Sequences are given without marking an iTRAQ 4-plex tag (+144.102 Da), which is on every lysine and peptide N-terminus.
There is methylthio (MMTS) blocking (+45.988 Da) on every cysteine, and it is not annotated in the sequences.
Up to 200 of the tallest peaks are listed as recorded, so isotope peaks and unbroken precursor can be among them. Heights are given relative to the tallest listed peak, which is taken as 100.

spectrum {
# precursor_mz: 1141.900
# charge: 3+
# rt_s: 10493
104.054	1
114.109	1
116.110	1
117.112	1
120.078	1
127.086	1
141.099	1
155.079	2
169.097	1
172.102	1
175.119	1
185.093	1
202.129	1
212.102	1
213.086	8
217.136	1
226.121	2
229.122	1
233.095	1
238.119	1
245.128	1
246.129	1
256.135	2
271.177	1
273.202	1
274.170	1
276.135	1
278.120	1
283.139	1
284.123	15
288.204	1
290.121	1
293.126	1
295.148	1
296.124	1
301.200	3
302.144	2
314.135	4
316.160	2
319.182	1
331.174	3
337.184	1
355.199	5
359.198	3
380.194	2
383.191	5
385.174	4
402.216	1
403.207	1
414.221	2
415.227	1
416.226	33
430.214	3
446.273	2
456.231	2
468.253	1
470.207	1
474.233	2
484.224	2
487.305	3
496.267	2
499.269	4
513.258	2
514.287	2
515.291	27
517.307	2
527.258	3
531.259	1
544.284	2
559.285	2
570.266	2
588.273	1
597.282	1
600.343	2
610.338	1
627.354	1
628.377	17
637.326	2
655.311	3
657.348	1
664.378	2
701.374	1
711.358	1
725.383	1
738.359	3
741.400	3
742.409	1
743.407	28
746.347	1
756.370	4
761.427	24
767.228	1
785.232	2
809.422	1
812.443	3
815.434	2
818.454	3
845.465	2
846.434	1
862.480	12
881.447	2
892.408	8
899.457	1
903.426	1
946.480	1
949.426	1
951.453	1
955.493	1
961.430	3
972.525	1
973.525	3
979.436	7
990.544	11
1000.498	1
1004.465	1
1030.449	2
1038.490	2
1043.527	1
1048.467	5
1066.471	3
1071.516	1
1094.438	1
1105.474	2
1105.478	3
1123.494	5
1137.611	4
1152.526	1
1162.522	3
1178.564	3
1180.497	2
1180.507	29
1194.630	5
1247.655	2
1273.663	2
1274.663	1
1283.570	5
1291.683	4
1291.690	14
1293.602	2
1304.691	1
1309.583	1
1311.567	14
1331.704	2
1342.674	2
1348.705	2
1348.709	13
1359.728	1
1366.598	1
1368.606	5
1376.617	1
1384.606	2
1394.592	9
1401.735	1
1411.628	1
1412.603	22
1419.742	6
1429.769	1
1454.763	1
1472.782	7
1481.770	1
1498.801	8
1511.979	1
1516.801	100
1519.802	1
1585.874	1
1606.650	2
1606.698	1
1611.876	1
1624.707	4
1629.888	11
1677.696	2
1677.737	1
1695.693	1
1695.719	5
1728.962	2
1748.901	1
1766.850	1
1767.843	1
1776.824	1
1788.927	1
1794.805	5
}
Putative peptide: GVDVIDCSSGGMTPDAVIPAGPGFQTPFASAIR [0.99]
Formula: C146[13C]3H235N38[15N]O47S3 | Calculated mass: 3422.6431 Da | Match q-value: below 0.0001 | Precursor neutral mass: 3422.678 Da | Order taken from the database: P14-D15, S30-A31
Annotated peaks:
104.054  imm(M)
114.109  tag reporter
116.110  tag reporter
117.112  tag reporter
120.078  imm(F)
169.097  int. PA
175.119  y1
185.093  int. PD-CO
202.129  b1
212.102  int. GPG
213.086  int. PD
217.136  int. PF-CO
226.121  int. PAG
233.095  int. MT
245.128  int. PF
271.177  y2-NH3
273.202  a2
276.135  int. FQ
283.139  int. AGPG
284.123  int. PDA
288.204  y2
296.124  int. TPD-H2O
301.200  b2
314.135  int. TPD
380.194  int. PAGPG
383.191  int. PDAV
385.174  int. TPDA
416.226  b3
446.273  y4
474.233  int. FQTP
487.305  a4
515.291  b4
517.307  y5
531.259  int. PGFQT
628.377  b5
664.378  y6
701.374  y14-H2O^2
743.407  b6
761.427  y7
815.434  y16^2
845.465  y8-NH3
862.480  y8
892.408  b7
961.430  b8-H2O
972.525  y9-H2O
973.525  y9-NH3
979.436  b8
990.544  y9
1048.467  b9-H2O
1066.471  b9
1105.478  b10-H2O
1123.494  b10
1137.611  y10
1162.522  b11-H2O
1180.507  b11
1194.630  y11
1273.663  y12-H2O
1274.663  y12-H2O iso1
1291.683  y12
1311.567  b12
1348.705  y13
1384.606  a13
1394.592  b13-H2O
1401.735  y14-H2O
1412.603  b13
1419.742  y14
1498.801  y15-H2O
1516.801  y15
1606.650  b15-H2O
1611.876  y16-H2O
1624.707  b15
1629.888  y16
1677.696  b16-H2O
1695.719  b16
1728.962  y17
1794.805  b17

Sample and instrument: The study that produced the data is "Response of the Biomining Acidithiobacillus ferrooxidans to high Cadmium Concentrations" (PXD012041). The sample derives from Acidithiobacillus ferrooxidans ATCC 53993. Sample details: strain: ATCC 53993; material: cells; itraq mix: control (114), adapted to 100 mM CdSO4 (115), 60 min shock in 75 mM CdSO4 (116). Proteolytic enzyme: trypsin. The spectra were recorded on TripleTOF 5600.